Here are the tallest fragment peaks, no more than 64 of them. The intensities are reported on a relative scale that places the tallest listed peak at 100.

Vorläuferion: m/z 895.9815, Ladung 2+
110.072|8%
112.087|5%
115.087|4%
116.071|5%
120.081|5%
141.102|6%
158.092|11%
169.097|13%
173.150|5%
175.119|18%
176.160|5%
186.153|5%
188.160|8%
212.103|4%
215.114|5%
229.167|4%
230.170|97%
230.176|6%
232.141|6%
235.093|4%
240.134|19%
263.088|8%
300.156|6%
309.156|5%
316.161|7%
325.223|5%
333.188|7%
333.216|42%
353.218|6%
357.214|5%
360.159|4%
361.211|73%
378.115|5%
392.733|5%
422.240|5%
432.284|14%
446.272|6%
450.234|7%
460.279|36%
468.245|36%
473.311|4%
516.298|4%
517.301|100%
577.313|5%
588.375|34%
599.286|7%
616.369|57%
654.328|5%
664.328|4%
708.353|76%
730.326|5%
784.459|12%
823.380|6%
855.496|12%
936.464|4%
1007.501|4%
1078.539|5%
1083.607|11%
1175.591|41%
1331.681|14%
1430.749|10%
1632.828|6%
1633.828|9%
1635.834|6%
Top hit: [+229.1629]-MVGVPAALDMMLTGR
Chance of being right: 99%
Molecular formula: C74[13C]4H136N19[15N]O21S3 | Precursor mass error: +1.6 ppm | Bonds covered: 14 of 14 | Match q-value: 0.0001 | Protein match: Trifunctional enzyme subunit alpha, mitochondrial (HADHA, P40939) | Residues: 191-205
Marked peaks:
  112.087 imm. R-NH3
  141.102 internal PA-CO
  158.092 y1-NH3
  169.097 internal PA
  175.119 y1
  215.114 y2-NH3
  230.170 whole tag
  232.141 y2
  235.093 internal MM-CO
  240.134 internal PAA
  263.088 internal MM
  300.156 internal ALD
  316.161 y3-NH3
  333.188 y3
  333.216 a1
  353.218 internal VGVP
  360.159 internal LDM
  361.211 b1
  378.115 internal DMM
  432.284 a2
  446.272 y4
  460.279 b2
  468.245 internal PAALD
  517.301 b3
  577.313 y5
  588.375 a4
  599.286 internal PAALDM
  616.369 b4
  708.353 y6
  784.459 b6
  823.380 y7
  855.496 b7
  936.464 y8
  1007.501 y9
  1078.539 y10
  1083.607 b9
  1175.591 y11
  1331.681 y13
  1430.749 y14

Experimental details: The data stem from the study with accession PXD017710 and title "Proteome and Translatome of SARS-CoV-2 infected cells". The sample was prepared from Homo sapiens. Sample conditions: run type: fraction series; material: cells; fraction: 8. Proteolytic enzyme: trypsin. The instrument was Q Exactive HF, and the fragmentation method was HCD.